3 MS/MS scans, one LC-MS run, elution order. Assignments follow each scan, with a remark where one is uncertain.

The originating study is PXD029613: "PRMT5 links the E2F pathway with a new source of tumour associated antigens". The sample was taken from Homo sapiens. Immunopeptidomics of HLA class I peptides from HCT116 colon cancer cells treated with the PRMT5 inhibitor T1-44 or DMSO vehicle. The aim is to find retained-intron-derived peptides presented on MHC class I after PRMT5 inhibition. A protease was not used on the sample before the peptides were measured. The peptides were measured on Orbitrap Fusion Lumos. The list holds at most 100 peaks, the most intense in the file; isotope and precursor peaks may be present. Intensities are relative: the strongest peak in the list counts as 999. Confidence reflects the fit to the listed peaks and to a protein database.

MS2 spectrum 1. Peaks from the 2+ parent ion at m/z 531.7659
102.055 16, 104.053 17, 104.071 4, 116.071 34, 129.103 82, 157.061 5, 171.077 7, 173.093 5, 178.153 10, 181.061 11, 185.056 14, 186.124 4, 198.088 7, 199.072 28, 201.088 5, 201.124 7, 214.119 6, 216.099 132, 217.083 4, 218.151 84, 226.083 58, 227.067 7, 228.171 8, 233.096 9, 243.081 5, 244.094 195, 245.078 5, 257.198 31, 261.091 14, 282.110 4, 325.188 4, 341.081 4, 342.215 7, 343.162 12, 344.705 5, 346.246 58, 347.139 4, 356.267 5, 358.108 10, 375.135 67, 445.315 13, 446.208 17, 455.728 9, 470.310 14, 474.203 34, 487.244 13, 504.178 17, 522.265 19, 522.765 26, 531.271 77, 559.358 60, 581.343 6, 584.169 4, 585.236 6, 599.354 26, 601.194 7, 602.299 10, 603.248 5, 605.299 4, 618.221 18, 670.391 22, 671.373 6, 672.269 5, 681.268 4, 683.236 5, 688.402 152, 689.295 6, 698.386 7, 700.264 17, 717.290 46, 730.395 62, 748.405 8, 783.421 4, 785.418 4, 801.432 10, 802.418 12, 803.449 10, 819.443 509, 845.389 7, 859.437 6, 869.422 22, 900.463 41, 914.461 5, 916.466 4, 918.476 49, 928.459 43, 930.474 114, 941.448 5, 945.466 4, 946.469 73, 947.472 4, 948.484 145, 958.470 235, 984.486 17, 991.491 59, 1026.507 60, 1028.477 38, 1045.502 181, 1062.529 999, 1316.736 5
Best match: NEMENVKKA
Estimated confidence: 99%
Alternative assignments: none in contention
Molecular formula: C43H75N13O16S
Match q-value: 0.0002
Peak assignments:
* 218.151 = y2
* 346.246 = y3
* 445.315 = y4
* 559.358 = y5
* 688.402 = y6
* 344.705 = y6^2+
* 819.443 = y7
* 948.484 = y8
* 244.094 = b2
* 375.135 = b3
* 504.178 = b4
* 618.221 = b5
* 717.290 = b6
* 845.389 = b7
* 487.244 = b8^2+
* 201.124 = y2-17
* 670.391 = y6-18
* 671.373 = y6-17
* 801.432 = y7-18
* 802.418 = y7-17
* 930.474 = y8-18
* 226.083 = b2-18
* 227.067 = b2-17
* 358.108 = b3-17
* 601.194 = b5-17
* 700.264 = b6-17
* 216.099 = a2
* 347.139 = a3
* 689.295 = a6
* 522.765 = parent-18^2+
* 1062.529 = parent
* 186.124 = internal NV-28
* 214.119 = internal NV
* 228.171 = internal VK
* 233.096 = internal EM-28
* 243.081 = internal EM-18
* 257.198 = internal KK
* 261.091 = internal EM
* 342.215 = internal NVK
* 343.162 = internal ENV
* 356.267 = internal VKK
* 470.310 = internal NVKK
* 474.203 = internal MENV
* 102.055 = imm. E
* 104.053 = imm. M

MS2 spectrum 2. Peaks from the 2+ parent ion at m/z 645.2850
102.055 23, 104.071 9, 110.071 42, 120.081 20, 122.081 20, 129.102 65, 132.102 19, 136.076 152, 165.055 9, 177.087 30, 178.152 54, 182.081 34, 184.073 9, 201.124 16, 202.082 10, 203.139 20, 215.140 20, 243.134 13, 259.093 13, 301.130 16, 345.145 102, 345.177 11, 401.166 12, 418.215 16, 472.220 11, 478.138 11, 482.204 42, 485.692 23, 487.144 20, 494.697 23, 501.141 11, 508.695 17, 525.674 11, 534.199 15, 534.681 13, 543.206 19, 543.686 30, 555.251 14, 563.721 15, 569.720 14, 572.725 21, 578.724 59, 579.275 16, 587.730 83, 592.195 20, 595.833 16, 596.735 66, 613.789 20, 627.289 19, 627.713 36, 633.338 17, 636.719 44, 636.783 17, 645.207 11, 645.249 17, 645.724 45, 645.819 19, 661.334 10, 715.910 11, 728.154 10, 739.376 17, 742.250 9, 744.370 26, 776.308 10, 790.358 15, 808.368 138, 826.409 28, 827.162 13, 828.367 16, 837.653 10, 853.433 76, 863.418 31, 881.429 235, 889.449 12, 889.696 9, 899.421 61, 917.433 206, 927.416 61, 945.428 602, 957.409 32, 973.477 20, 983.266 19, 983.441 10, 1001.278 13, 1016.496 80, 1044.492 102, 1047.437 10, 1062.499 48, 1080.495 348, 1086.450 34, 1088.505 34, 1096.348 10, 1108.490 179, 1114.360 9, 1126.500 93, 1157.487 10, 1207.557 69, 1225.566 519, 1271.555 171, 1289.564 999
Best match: ELDRFM[Oxidation]HYY
Estimated confidence: 99%
Alternative assignments: none in contention
Molecular formula: C59H80N14O17S
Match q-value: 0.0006
Peak assignments:
* 182.081 = y1
* 345.145 = y2
* 482.204 = y3
* 776.308 = y5
* 1047.437 = y7
* 243.134 = b2
* 661.334 = b5
* 808.368 = b6
* 945.428 = b7
* 1108.490 = b8
* 983.441 = y7-64
* 744.370 = b6-64
* 790.358 = b6-18
* 881.429 = b7-64
* 927.416 = b7-18
* 1044.492 = b8-64
* 102.055 = a1
* 215.140 = a2
* 633.338 = a5
* 917.433 = a7
* 1080.495 = a8
* 1289.564 = parent
* 110.071 = imm. H
* 120.081 = imm. F
* 136.076 = imm. Y

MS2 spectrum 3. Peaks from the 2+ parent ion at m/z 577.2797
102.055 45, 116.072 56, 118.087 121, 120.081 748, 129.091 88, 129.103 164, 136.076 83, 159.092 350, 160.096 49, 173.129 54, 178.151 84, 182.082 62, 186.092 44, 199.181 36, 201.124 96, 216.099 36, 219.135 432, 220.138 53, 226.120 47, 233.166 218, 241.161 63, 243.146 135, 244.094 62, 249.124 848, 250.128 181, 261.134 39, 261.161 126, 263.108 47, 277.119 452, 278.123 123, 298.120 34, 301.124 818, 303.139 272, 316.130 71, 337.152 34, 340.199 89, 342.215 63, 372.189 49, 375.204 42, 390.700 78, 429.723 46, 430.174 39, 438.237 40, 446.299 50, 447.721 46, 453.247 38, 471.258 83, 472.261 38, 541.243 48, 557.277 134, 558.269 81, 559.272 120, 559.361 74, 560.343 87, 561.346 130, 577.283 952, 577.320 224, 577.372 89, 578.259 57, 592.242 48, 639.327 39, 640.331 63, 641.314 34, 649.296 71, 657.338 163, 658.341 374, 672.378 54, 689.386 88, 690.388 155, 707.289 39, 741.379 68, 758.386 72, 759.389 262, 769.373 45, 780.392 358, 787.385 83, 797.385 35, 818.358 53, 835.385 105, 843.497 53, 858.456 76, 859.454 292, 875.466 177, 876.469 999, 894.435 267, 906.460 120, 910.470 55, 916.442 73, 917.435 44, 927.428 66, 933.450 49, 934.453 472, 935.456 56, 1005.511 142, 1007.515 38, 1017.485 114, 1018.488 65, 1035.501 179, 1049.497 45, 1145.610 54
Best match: NELENYFKP
Estimated confidence: 60%
Alternative assignments: none in contention
Peak assignments:
* 116.072 = y1
* 797.385 = y6
* 910.470 = y7
* 244.094 = b2
* 216.099 = a2
* 577.283 = parent^2+
* 102.055 = imm. E
* 120.081 = imm. F
* 136.076 = imm. Y
Apparently also in the isolation window: FEWENKVTV (2+, m/z 576.29): y1 118.087, y2 219.135, b2 277.119, y4 446.299, y5 560.343, b4 592.242, y6 689.386, y7 875.466, b7 933.450